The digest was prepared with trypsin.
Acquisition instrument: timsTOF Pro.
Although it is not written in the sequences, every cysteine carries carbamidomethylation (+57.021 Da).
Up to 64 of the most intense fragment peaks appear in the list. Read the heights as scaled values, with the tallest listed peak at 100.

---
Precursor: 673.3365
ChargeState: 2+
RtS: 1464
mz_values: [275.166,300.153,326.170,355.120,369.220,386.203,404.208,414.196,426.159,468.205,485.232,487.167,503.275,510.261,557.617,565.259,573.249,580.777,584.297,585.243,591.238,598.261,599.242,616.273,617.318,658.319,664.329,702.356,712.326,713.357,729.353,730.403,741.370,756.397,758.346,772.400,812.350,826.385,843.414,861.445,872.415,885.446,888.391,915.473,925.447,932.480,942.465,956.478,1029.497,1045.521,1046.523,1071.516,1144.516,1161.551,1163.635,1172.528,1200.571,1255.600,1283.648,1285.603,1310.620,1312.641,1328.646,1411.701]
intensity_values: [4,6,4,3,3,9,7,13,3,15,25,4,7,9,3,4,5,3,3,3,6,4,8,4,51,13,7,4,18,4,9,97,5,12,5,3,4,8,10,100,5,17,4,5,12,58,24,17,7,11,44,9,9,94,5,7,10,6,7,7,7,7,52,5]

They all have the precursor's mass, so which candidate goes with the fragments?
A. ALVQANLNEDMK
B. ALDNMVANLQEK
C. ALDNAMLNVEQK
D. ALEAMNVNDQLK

C, that is, ALDNAMLNVEQK.

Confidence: confident
Explained peaks:
- 275.17: y2
- 300.15: b3
- 386.20: y3-H2O
- 404.21: y3
- 414.20: b4
- 468.21: b5-NH3
- 485.23: b5
- 503.28: y4
- 598.26: b6-H2O
- 599.24: b6-NH3
- 616.27: b6
- 617.32: y5
- 664.33: parent-H2O^2+
- 712.33: b7-NH3
- 729.35: b7
- 730.40: y6
- 861.45: y7
- 925.45: b9-NH3
- 932.48: y8
- 942.47: b9
- 1029.50: y9-NH3
- 1046.52: y9
- 1071.52: b10
- 1144.52: y10-NH3
- 1161.55: y10
Likely also present: ADGFAEVFPEHK, charge 2, m/z 673.82; its peaks: y4 510.26, b6 591.24, y6 756.40, y7 885.45, y8 956.48